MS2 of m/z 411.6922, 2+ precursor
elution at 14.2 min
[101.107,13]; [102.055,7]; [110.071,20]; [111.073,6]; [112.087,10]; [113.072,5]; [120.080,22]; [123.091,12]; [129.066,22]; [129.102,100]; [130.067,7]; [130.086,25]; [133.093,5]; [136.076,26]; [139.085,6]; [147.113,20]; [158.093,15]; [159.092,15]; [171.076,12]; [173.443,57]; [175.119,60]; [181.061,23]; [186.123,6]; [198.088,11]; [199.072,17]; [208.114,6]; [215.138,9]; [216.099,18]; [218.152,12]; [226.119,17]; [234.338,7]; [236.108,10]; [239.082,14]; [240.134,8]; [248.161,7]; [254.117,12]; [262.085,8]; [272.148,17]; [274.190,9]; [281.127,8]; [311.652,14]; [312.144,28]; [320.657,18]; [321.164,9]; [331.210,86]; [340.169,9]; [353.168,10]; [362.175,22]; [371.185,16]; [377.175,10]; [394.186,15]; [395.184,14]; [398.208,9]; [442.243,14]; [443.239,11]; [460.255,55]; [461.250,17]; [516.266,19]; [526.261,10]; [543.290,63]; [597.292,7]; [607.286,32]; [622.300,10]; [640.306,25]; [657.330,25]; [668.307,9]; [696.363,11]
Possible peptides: {"TNM[+15.9949]EGVR": "99%"}
PTMs: oxidation on M3
Formula: C31H55N11O13S
Monoisotopic mass: 821.3702 Da
Precursor mass error: -0.4 ppm
Intensity explained: 34%
Protein match: AMP-binding enzyme (HMPREF0397_1293, D5RDK8)
Location: 168-174
Organism: Fusobacterium nucleatum
Precursor neutral mass: 821.370 Da
Interpreted peaks: 331.210 is y3 | 543.290 is y5-CH4SO | 175.119 is y1 | 460.255 is y4 | 607.286 is y5 | 657.330 is y6-CH4SO | 216.099 is b2 | 199.072 is b2-NH3 | 158.093 is y1-NH3 | 442.243 is y4-H2O | 198.088 is b2-H2O | 112.087 is immonium R-NH3 | 274.190 is y2 | 102.055 is immonium E

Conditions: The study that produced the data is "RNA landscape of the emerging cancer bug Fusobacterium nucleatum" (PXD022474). In terms of species, the sample is from Fusobacterium nucleatum subsp. nucleatum ATCC 23726. The sample: strain: ATCC 23726. The protease here was trypsin. Acquisition: HCD on Orbitrap Fusion.